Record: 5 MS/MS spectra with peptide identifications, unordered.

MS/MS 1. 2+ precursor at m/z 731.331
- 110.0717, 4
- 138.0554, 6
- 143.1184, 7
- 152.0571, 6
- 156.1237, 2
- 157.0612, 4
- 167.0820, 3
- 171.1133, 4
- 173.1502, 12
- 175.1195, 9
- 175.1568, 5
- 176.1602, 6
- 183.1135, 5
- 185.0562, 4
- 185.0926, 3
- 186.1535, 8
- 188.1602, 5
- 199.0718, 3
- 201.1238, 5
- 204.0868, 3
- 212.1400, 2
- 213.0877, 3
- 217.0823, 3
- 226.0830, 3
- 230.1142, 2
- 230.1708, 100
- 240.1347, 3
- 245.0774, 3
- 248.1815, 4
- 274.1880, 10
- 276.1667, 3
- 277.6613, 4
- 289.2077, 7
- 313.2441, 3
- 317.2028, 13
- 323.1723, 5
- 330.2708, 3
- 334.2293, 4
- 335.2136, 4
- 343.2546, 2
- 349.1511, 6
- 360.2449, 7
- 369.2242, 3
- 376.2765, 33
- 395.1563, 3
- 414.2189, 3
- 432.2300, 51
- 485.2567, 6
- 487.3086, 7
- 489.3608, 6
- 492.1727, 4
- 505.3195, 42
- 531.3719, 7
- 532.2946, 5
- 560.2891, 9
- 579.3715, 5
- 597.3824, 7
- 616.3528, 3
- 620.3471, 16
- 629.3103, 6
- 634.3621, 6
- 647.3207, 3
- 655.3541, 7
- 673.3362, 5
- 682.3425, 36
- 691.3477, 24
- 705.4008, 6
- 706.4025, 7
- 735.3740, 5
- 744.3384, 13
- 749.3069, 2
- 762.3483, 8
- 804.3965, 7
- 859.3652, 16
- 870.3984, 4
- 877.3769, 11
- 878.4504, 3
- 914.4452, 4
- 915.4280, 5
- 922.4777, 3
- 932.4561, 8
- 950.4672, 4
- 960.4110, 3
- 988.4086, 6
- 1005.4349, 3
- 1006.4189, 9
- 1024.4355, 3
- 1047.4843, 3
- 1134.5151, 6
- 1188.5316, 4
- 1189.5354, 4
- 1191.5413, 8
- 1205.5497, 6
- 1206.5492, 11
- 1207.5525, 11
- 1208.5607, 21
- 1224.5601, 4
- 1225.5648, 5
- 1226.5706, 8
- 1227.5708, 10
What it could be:
* [TMT6plex]-SDQS[Phospho]DDEK[TMT6plex] - 0.99
Fragment assignments: {"y1": 376.2765, "y2": 505.3195, "y3": 620.3471, "y4": 735.3740, "b1": 317.2028, "b2": 432.2300, "b3": 560.2891, "y2-H2O": 487.3086, "y5-H3PO4": 804.3965, "y6-H3PO4": 932.4561, "y7-H3PO4": 1047.4843, "b2-H2O": 414.2189, "b4-H3PO4": 629.3103, "b5-H3PO4": 744.3384, "b6-H3PO4": 859.3652, "b7-H3PO4": 988.4086, "a1": 289.2077, "a3": 532.2946, "prec-H3PO4++": 682.3425, "tag ion": 230.1708}

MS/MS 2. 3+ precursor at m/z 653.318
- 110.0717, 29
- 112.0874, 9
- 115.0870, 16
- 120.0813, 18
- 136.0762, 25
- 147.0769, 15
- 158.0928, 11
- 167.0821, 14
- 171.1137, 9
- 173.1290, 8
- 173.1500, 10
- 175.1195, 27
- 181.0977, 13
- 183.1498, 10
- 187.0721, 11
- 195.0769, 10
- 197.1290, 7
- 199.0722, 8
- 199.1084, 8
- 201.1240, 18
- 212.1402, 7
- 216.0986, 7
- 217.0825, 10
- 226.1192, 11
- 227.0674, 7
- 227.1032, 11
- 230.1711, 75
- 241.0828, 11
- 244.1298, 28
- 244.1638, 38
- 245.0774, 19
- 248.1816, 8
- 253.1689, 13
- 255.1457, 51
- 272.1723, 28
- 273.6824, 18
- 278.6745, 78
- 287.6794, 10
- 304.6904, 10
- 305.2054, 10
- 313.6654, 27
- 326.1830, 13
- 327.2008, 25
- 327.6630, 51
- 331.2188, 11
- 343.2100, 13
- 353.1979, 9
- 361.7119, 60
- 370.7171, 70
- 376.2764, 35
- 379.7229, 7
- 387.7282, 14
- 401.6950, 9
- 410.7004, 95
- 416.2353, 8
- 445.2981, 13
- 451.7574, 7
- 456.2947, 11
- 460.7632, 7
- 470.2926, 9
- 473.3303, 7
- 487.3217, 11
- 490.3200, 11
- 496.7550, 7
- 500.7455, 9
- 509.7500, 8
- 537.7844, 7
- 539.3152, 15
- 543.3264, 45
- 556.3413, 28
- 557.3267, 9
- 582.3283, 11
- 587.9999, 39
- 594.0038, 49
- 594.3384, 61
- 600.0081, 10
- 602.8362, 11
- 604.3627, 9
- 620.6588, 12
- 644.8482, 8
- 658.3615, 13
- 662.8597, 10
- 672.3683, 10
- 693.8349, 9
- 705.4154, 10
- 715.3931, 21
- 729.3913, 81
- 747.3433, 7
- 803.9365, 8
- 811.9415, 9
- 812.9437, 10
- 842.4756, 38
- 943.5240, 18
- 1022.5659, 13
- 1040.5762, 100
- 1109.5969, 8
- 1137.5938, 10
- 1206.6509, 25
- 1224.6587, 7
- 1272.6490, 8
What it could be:
* [TMT6plex]-TRS[Phospho]PS[Phospho]PTLGESLAPR - 0.99
Fragment assignments: {"y1": 175.1195, "y2": 272.1723, "y3": 343.2100, "y4": 456.2947, "y5": 543.3264, "y6": 672.3683, "y7": 729.3913, "y8": 842.4756, "y9": 943.5240, "y10": 1040.5762, "b1": 331.2188, "b2": 487.3217, "b2++": 244.1638, "b3++": 327.6630, "y1-NH3": 158.0928, "y2-NH3": 255.1457, "y3-NH3": 326.1830, "y10-H2O": 1022.5659, "y11-H3PO4": 1109.5969, "y12-H3PO4": 1206.6509, "b2-NH3": 470.2926, "b3-H3PO4": 556.3413, "b3-H3PO4++": 278.6745, "b4-H3PO4++": 327.2008, "b5-H3PO4++": 410.7004, "b7-H3PO4++": 509.7500, "prec-H3PO4+++": 620.6588, "LG internal": 171.1137, "SL-CO internal": 173.1290, "PT-H2O internal": 181.0977, "GE internal": 187.0721, "ES-H2O internal": 199.0722, "PT internal": 199.1084, "SL internal": 201.1240, "ES internal": 217.0825, "Imm-R-NH3": 112.0874, "tag ion": 230.1711}

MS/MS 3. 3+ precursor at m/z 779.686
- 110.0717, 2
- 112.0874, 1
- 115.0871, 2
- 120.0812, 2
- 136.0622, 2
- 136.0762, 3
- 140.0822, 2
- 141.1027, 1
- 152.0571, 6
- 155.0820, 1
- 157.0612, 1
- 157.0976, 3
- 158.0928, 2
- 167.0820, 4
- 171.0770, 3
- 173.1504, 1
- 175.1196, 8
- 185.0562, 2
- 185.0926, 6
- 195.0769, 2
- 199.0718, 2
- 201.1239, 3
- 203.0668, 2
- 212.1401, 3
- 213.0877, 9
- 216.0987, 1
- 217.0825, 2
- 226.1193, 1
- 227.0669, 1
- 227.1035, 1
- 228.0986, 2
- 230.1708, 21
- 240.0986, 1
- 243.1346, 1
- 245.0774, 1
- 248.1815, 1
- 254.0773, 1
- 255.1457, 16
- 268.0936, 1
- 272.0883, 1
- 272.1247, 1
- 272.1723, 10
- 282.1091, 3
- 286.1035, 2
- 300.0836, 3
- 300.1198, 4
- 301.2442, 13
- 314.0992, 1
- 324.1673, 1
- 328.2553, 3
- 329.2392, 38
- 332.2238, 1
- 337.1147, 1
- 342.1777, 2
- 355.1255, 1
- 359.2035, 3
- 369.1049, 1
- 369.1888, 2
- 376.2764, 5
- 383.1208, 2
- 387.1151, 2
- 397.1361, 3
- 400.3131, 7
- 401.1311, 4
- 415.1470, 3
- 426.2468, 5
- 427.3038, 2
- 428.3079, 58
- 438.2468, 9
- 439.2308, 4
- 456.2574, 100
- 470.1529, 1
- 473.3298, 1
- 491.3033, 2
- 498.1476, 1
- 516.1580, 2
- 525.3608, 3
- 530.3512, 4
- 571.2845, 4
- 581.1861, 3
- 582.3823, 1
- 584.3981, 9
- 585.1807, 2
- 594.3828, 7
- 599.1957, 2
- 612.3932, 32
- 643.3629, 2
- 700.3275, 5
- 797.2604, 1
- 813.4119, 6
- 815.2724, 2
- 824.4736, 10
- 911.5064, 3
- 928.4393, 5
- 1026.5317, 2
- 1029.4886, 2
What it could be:
* [TMT6plex]-VVPSPDSDS[Phospho]DTDLEDPSPR - 0.90
* [TMT6plex]-VVPSPDSDSDT[Phospho]DLEDPSPR - 0.05
Localization is not certain.
Fragment assignments (top candidate): {"y1": 175.1196, "y2": 272.1723, "y3": 359.2035, "y4": 456.2574, "y5": 571.2845, "y6": 700.3275, "y7": 813.4119, "y8": 928.4393, "y9": 1029.4886, "b1": 329.2392, "b2": 428.3079, "b3": 525.3608, "b4": 612.3932, "b6": 824.4736, "b7": 911.5064, "b8": 1026.5317, "y1-NH3": 158.0928, "y2-NH3": 255.1457, "y3-NH3": 342.1777, "y4-H2O": 438.2468, "y4-NH3": 439.2308, "b4-H2O": 594.3828, "a1": 301.2442, "a2": 400.3131, "a4": 584.3981, "PS-CO internal": 157.0976, "PS-H2O internal": 167.0820, "DS-H2O internal": 185.0562, "PS internal": 185.0926, "DT-H2O internal": 199.0718, "DS internal": 203.0668, "PD internal": 213.0877, "DT internal": 217.0825, "ED-H2O internal": 227.0669, "LE internal": 243.1346, "ED internal": 245.0774, "SPD-H2O internal": 282.1091, "SPD internal": 300.1198, "PDSD internal": 415.1470, "Imm-R-NH3": 112.0874, "tag ion": 230.1708}

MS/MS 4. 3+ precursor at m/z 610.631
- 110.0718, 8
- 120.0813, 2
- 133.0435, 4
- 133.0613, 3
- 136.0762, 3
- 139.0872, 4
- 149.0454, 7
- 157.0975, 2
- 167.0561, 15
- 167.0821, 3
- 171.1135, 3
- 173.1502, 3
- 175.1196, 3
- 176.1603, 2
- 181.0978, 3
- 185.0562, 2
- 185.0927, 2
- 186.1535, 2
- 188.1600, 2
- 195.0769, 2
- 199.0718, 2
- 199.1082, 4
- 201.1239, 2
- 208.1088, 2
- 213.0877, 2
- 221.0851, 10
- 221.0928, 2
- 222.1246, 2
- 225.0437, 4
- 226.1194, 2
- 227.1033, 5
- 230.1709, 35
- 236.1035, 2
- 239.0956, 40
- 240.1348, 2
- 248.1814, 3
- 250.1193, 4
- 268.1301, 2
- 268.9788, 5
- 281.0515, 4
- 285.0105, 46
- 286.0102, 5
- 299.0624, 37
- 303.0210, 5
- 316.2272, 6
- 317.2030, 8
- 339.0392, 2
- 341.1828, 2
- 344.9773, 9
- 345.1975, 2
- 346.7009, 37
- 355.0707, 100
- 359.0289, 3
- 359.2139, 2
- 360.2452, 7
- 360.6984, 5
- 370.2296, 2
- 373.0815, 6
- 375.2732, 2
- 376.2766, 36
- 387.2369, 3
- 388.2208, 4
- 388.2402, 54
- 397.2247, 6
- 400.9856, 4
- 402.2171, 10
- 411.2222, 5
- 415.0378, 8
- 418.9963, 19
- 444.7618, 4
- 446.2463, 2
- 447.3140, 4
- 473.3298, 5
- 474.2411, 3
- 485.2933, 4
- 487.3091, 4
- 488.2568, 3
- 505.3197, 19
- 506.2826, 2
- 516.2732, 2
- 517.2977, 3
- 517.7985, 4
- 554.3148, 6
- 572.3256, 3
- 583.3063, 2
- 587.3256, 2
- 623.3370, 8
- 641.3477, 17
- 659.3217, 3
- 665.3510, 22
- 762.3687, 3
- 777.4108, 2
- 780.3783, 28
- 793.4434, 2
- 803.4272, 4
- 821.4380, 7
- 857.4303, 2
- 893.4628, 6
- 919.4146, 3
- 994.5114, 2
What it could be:
* [TMT6plex]-SAPSS[Phospho]PTLDC[Carbamidomethyl]EK[TMT6plex] - 0.95
Fragment assignments: {"y1": 376.2766, "y2": 505.3197, "y3": 665.3510, "y4": 780.3783, "y5": 893.4628, "y6": 994.5114, "b1": 317.2030, "b2": 388.2402, "b3": 485.2933, "b4": 572.3256, "y2-H2O": 487.3091, "y4-H2O": 762.3687, "b2-H2O": 370.2296, "b4-H2O": 554.3148, "b5-H3PO4": 641.3477, "b7-H2O": 919.4146, "a2": 360.2452, "Imm-C(cam)": 133.0435, "tag ion": 230.1709}

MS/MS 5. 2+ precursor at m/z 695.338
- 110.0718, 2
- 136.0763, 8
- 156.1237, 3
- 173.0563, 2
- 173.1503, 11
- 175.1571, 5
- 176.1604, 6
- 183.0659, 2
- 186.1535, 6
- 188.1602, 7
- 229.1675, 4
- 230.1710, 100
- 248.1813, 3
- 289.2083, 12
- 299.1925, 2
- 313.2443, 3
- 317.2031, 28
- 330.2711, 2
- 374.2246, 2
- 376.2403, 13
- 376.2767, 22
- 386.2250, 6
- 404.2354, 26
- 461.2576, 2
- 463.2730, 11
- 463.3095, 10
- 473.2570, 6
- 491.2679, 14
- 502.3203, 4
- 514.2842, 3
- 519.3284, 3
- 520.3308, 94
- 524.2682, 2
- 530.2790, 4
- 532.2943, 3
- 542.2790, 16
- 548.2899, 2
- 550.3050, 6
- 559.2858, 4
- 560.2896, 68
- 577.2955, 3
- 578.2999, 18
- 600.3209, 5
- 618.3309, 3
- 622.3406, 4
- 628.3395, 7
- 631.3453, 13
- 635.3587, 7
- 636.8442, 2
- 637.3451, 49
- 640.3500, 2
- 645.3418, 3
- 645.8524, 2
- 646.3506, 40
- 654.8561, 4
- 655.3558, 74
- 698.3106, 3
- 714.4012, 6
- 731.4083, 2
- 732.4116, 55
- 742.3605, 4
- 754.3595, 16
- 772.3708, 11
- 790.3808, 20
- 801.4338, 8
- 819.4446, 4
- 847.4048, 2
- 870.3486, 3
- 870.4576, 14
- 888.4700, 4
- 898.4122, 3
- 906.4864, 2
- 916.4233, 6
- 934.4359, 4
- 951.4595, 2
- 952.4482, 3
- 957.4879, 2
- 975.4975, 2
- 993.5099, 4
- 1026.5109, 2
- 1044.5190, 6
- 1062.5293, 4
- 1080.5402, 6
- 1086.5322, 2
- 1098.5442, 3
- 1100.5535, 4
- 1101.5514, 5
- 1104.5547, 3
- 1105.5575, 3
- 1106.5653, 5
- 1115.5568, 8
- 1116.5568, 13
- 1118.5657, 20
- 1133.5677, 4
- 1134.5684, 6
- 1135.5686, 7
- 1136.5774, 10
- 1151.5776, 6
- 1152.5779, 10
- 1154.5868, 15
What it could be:
* [TMT6plex]-SSSS[Phospho]PDGSK[TMT6plex] - 0.95
Fragment assignments: {"y1": 376.2767, "y2": 463.3095, "y3": 520.3308, "y4": 635.3587, "y5": 732.4116, "b1": 317.2031, "b2": 404.2354, "b3": 491.2679, "b6": 870.3486, "y3-H2O": 502.3203, "y4-NH3": 618.3309, "y5-H2O": 714.4012, "y6-H3PO4": 801.4338, "y7-H3PO4": 888.4700, "y8-H3PO4": 975.4975, "b2-H2O": 386.2250, "b3-H2O": 473.2570, "b4-H3PO4": 560.2896, "b6-H3PO4": 772.3708, "b8-H3PO4": 916.4233, "a1": 289.2083, "a2": 376.2403, "a3": 463.2730, "prec-H3PO4++": 646.3506, "DG internal": 173.0563, "tag ion": 230.1710}

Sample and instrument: Species: Mus musculus. The study examines signaling changes underlying beta-cell dysfunction in obese diabetic db/db mice and their recovery toward a normal phenotype when moved from a hyperglycemic to a euglycemic environment. Pancreatic islets from db/db and wild-type mice were profiled by TMT-based quantitative phosphoproteomics and sialylated N-glycopeptide proteomics.